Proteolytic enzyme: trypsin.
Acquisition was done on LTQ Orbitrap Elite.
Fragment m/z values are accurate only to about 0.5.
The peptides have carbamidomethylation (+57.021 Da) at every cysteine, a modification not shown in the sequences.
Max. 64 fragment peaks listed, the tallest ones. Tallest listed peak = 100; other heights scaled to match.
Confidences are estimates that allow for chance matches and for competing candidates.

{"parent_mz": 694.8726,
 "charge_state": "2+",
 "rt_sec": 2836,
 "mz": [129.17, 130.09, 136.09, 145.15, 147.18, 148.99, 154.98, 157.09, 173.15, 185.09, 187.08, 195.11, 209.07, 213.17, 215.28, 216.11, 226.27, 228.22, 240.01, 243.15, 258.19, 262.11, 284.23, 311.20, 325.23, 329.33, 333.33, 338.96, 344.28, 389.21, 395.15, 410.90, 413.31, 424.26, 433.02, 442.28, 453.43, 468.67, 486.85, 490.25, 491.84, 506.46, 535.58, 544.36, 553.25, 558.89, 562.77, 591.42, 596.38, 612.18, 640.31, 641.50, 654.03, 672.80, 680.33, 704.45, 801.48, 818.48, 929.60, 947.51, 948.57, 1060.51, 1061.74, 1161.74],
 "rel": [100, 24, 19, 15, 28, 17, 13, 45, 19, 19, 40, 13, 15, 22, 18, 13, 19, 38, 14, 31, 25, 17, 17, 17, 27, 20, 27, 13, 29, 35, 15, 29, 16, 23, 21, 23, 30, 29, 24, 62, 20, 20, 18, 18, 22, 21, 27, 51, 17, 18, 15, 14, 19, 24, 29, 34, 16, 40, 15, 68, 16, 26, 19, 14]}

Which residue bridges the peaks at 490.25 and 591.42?
The distance between the peaks is 101.17, which fits the residue mass of threonine (T), 101.05.

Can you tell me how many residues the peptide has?
It has 13 residues.

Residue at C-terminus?
Lysine (K)

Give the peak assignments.
147.18: y1
389.21: y3
490.25: y4
591.42: y5
704.45: y6
818.48: y7
947.51: y8
1060.51: y9
1161.74: y10
157.09: b2
228.22: b3
329.33: b4
442.28: b5
258.19: y2-NH3
801.48: y7-NH3
311.20: b4-H2O
424.26: b5-H2O
553.25: b6-H2O
129.17: a2
948.57: y8 M+1

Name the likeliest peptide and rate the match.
{"GVATLENLTTNQK": "99%"}

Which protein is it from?
Aspergillopepsin-2 (FOXG_10138, A0A0J9VF16), residues 160 to 172.

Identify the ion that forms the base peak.
Ion: a2. m/z: 129.17. Corresponds to the first 2 residues (GV), charge 1+, minus CO.

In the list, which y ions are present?
y1, y3, y4, y5, y6, y7, y8, y9 and y10.

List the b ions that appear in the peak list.
b2, b3, b4 and b5.